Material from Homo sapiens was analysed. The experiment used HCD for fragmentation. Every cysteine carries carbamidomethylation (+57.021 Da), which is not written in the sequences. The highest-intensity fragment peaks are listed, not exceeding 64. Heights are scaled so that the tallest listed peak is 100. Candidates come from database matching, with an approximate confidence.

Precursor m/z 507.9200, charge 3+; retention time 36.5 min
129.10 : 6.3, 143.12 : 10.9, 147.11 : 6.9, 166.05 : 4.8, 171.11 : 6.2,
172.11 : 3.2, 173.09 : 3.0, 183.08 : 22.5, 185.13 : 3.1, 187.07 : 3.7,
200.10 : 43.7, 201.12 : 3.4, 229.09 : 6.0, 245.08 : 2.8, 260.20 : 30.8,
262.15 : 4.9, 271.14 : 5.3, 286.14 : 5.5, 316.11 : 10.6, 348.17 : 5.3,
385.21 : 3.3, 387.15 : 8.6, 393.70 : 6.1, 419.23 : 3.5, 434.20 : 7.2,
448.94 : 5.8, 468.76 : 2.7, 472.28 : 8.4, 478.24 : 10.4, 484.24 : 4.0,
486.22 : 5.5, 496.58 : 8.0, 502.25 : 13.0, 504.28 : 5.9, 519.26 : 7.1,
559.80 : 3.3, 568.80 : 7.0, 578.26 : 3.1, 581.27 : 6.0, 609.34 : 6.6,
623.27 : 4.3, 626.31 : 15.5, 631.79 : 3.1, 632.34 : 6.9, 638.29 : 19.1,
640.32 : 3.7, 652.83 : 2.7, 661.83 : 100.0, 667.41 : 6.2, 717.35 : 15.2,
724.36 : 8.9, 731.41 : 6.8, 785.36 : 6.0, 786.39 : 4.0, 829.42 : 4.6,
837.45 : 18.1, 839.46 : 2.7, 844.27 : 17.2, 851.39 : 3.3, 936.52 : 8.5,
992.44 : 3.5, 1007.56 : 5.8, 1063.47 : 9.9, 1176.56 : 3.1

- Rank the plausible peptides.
  AQADEAVLDHPDLK
Assignment confidence: highly likely
Other contenders: none

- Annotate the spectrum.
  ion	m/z
y1-H2O	129.10
int(AV-CO)	143.12
y1	147.11
int(AV)	171.11
a2	172.11
b2-NH3	183.08
int(AD)	187.07
b2	200.10
int(DE)	245.08
y2	260.20
b3	271.14
int(ADE)	316.11
int(ADEA)	387.15
y7^2	419.23
y8^2	468.76
y4	472.28
y13^3	484.24
prec-NH3^3	502.25
y9^2	504.28
y10-H2O^2	559.80
y10^2	568.80
y5	609.34
b12-NH3^2	623.27
y11^2	626.31
b12^2	631.79
y12-H2O^2	652.83
y12^2	661.83
y13-NH3^2	717.35
y6	724.36
y7	837.45
y8	936.52
y9	1007.56